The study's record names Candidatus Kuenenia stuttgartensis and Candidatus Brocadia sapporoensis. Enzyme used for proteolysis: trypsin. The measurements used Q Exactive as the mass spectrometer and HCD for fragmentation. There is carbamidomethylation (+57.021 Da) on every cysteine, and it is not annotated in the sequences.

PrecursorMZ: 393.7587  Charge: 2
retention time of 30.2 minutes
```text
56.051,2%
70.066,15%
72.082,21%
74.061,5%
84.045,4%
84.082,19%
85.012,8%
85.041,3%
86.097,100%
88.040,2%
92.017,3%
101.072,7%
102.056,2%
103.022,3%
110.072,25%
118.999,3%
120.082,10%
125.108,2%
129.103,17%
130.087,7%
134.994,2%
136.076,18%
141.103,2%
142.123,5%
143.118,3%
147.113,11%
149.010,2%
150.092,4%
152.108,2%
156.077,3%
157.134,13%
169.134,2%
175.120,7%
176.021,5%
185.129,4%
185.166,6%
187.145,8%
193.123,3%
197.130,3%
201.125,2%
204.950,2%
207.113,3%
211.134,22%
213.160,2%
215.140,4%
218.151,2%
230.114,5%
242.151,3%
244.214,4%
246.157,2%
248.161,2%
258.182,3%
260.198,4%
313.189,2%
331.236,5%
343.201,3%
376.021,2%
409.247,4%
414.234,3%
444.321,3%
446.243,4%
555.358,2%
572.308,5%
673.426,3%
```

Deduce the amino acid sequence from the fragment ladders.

Precursor at m/z 393.7587 and 2+, hence neutral mass 785.503 Da.

Starting from water plus a proton (19.018), the y series reads from the C-terminus:
y1 147.113: +128.095 = K
y2 260.198: +113.085 = L/I
y3 331.236: +71.038 = A
y4 444.321: +113.085 = L/I
y6 673.426: +229.105 = a gap (could be Q + T, in either order)
Intact peptide (MH+) less the final y ion: 113.08 = L/I

b series, N-terminal residue first, counted from a proton (1.007):
b2 215.140: +214.133 = a gap (could be L/I + T, in either order)
b3 343.201: +128.061 = Q

b 215.140 plus y 673.426 differs from the neutral mass plus two protons by 101.05 = T

LTQLALK, calculated mass 785.501 Da, is the peptide that was matched. The mass differences alone cannot distinguish L from I.

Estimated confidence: 99%
Assignments: 147.113 -> y_1, 260.198 -> y_2, 331.236 -> y_3, 444.321 -> y_4, 673.426 -> y_6, 215.140 -> b_2, 343.201 -> b_3, 129.103 -> y_1-H2O, 130.087 -> y_1-NH3, 555.358 -> y_5-NH3, 197.130 -> b_2-H2O, 187.145 -> a_2, 313.189 -> QLA internal, 414.234 -> TQLA internal, 74.061 -> immonium T, 84.045 -> immonium Q-NH3, 84.082 -> immonium K-NH3, 86.097 -> immonium L/I, 101.072 -> immonium Q